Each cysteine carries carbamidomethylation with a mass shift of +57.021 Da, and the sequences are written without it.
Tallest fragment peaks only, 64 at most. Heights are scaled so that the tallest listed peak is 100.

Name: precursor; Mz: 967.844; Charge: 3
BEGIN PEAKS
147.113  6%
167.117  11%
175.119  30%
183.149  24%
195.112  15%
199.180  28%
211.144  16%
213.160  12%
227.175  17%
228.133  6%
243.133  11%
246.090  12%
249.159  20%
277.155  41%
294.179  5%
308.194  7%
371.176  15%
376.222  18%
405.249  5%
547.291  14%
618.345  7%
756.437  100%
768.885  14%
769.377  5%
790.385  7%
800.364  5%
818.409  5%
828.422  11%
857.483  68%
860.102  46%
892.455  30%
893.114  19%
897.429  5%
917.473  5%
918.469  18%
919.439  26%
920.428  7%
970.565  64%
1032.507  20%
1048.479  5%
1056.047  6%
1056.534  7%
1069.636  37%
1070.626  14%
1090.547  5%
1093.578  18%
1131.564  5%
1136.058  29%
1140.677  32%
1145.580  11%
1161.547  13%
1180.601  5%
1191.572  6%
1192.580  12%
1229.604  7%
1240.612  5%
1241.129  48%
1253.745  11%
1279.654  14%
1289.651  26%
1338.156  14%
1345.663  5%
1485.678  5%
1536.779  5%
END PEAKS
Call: LLPPPICFQGPFVQVDELMEIFRR [0.90]
Formula: C135H209N33O34S2
Calculated monoisotopic mass: 2900.5081 Da
Matched intensity: 33%
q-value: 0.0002
Protein: Cleavage stimulation factor subunit 3 (CSTF3, Q12996)
Protein positions: 622-645
Neutral mass: 2900.510 Da
Peaks accounted for: 1241.129 -> y20(2+), 860.102 -> y21(3+), 892.455 -> y22(3+), 175.119 -> y1, 1136.058 -> y18(2+), 199.180 -> a2, 1289.651 -> y21(2+), 1093.578 -> y8, 918.469 -> y15(2+), 227.175 -> b2, 371.176 -> internal-PIC, 1338.156 -> y22(2+), 547.291 -> y8(2+), 1192.580 -> y19(2+), 308.194 -> internal-LPP, 1191.572 -> y9-17, 1056.047 -> y17(2+), 405.249 -> internal-LPPP

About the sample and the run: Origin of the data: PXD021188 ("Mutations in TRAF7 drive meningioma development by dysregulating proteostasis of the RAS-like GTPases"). The sample was obtained from Homo sapiens. The sample: material: primary meningeal cells; extract: tryptic digest, total proteome. Proteins were subjected to digestion with trypsin. MS/MS acquired on Q Exactive HF.